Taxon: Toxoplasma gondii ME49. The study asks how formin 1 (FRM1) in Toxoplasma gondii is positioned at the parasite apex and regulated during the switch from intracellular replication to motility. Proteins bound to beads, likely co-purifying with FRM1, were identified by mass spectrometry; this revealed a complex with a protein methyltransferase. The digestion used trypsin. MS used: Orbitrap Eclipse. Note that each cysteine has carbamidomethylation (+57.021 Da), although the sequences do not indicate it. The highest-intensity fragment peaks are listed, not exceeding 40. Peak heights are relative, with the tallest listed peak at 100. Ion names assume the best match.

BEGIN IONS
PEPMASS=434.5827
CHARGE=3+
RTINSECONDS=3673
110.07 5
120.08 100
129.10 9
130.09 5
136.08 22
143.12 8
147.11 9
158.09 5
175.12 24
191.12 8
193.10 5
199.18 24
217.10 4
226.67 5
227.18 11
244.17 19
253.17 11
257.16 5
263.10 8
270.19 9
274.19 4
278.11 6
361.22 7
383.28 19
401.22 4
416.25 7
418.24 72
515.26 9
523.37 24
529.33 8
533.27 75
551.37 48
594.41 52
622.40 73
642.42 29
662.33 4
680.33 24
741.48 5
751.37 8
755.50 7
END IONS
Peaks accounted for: {"120.08": "Imm-F", "533.27": "y5+", "622.40": "b6+", "418.24": "y4+", "594.41": "a6+", "551.37": "b5+", "523.37": "a5+", "680.33": "y6+", "175.12": "y1+", "383.28": "b3+", "253.17": "b2-NH3+", "270.19": "b2+", "515.26": "y5-H2O+", "751.37": "y7+", "263.10": "int FD", "361.22": "y3+", "257.16": "y2-NH3+", "158.09": "y1-NH3+", "662.33": "y6-H2O+", "401.22": "y4-NH3+", "274.19": "y2+"}
Peptide: LRLPAAFDGSVR - very strong, 99%
Mods: none
Chemical formula: C58H96N18O16
Monoisotopic mass: 1300.7252 Da
Bonds covered: 9 of 11
Protein: Uncharacterized protein (TGME49_214600, S8G4F0)
Protein positions: 1656-1667
Precursor neutral mass: 1300.726 Da
Stretches of unproven order: L1-R2, P4-A5